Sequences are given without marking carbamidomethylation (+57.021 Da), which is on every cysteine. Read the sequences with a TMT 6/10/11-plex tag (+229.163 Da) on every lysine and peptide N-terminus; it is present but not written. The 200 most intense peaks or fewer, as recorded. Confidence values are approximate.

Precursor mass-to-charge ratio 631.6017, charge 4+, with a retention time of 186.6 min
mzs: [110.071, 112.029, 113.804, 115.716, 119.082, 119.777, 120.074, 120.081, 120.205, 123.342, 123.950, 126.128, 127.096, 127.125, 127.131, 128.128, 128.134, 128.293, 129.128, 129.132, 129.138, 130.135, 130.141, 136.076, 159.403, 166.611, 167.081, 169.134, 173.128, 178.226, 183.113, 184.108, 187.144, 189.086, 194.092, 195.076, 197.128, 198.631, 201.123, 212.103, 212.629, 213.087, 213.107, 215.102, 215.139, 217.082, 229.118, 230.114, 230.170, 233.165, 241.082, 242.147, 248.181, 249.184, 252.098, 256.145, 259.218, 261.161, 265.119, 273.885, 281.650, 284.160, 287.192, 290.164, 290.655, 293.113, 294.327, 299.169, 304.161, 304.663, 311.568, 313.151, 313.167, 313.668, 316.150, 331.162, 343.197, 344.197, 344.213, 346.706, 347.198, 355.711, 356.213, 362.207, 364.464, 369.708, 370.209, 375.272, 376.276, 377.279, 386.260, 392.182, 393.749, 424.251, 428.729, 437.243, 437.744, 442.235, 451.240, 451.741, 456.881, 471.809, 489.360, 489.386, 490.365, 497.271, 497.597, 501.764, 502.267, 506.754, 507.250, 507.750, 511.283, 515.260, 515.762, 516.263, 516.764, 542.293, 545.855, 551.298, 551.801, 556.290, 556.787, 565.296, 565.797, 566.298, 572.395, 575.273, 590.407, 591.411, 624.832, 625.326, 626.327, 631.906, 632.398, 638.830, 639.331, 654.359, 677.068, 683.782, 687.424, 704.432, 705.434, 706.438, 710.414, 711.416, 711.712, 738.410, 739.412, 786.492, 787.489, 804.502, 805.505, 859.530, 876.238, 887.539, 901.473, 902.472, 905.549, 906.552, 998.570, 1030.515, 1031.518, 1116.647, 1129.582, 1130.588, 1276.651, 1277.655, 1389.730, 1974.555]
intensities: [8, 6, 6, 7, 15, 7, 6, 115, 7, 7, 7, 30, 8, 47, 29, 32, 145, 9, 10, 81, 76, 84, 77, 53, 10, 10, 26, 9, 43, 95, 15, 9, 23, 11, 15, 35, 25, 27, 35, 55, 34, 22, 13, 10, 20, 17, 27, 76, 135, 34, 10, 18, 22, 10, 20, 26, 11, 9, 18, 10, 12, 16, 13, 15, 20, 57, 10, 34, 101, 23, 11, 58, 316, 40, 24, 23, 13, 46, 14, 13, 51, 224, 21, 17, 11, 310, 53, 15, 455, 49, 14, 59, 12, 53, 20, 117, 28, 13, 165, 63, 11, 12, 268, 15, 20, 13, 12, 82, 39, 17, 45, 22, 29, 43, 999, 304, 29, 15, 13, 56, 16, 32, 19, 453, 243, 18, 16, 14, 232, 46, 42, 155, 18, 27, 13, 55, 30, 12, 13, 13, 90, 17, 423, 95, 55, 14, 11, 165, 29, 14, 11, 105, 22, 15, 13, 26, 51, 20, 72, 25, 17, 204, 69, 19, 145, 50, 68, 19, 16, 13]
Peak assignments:
y1+ +K: 376.276
y2+ +L: 489.360
y3+ +T: 590.407
y4+ +D: 705.434
y5+ +V: 804.502
y6+ +T: 905.549
b1+ +G: 287.192
b2+ +H: 424.251
b2++: 212.629
b3+ +S: 511.283
b3++: 256.145
b4+ +N: 625.326
b4++: 313.167
b5+ +I: 738.410
b5++: 369.708
b6+ +Y: 901.473
b6++: 451.240
b7+ +E: 1030.515
b7++: 515.762
b8+ +V: 1129.582
b8++: 565.296
b9+ +F: 1276.651
b9++: 638.830
b10+ +L: 1389.730
y3-H2O+: 572.395
y4-H2O+: 687.424
y4-H2O++: 344.213
y5-H2O+: 786.492
y5-H2O++: 393.749
y6-H2O+: 887.539
y8-H2O+: 1116.647
b4-H2O++: 304.161
b6-H2O++: 442.235
b7-H2O++: 506.754
b7-NH3++: 507.250
b8-H2O++: 556.290
a5+: 710.414
int TV-CO: 173.128
int TV-H2O: 183.113
int LT-CO: 187.144
int DT-CO: 189.086
int LT-H2O: 197.128
int TV: 201.123
int TQ-H2O: 212.103
int VD: 215.102
int LT: 215.139
int DT: 217.082
int EV: 229.118
int TQ: 230.114
int FL-CO: 233.165
int FL: 261.161
int YE-CO: 265.119
int YE: 293.113
int TQT-H2O: 313.151
int TVD: 316.150
int TQT: 331.162
int LTQ: 343.197
int FLT-H2O: 344.197
int FLT: 362.207
int YEV: 392.182
H immonium: 110.071
F immonium: 120.081
Y immonium: 136.076
whole tag: 230.170
reporter ion: 126.128
reporter ion: 127.125
reporter ion: 127.131
reporter ion: 128.128
reporter ion: 128.134
reporter ion: 129.128
reporter ion: 129.132
reporter ion: 129.138
reporter ion: 130.135
reporter ion: 130.141
int TQ-H2O isotope: 213.107
b4-H2O++ isotope: 304.663
b4++ isotope: 313.668
b5++ isotope: 370.209
y1+ isotope: 377.279
b6++ isotope: 451.741
y2+ isotope: 490.365
b7-NH3++ isotope: 507.750
b7++ isotope: 516.263
b7++ 2nd isotope: 516.764
b8-H2O++ isotope: 556.787
b8++ isotope: 565.797
b8++ 2nd isotope: 566.298
y3+ isotope: 591.411
b4+ isotope: 626.327
b9++ isotope: 639.331
y4+ isotope: 706.438
a5+ isotope: 711.416
b5+ isotope: 739.412
y5-H2O+ isotope: 787.489
y5+ isotope: 805.505
b6+ isotope: 902.472
y6+ isotope: 906.552
b7+ isotope: 1031.518
b8+ isotope: 1130.588
b9+ isotope: 1277.655
Possible sequences: {"GHSNIYEVFLTQTVDTLK": 0.99}
Mods: only the fixed ones; Calculated mass: 2522.3786 Da; Explained intensity: 84%; Bond coverage: 16 of 17; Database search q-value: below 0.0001; Source protein: Ubiquitin-like protein ISG15 (Isg15, Q64339); Residues: 89-106; Organism: Mus musculus; Residues the ladder does not order: T11-Q12

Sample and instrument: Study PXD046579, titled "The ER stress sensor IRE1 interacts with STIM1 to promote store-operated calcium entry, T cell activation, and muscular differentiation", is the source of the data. Species sampled: Mus musculus. Phosphoproteomic comparison of IRE1 knockout mouse embryonic fibroblasts with knockout cells re-expressing HA-tagged IRE1, grown in 25 mM glucose medium. Biological replicates of both genotypes were TMT-labelled, pooled and analysed in a single multiplexed run after phosphopeptide enrichment. Conditions of this sample: strain: mouse embryonic fibroblasts; material: cells; medium: 25 mM glucose medium; extract: Fe-NTA phosphopeptide enrichment; mixed genotypes: IRE1 knockout and IRE1 knockout with IRE1-HA re-expression. Cleavage enzyme: trypsin. Mass spectrometer Orbitrap Fusion Lumos, fragmentation HCD.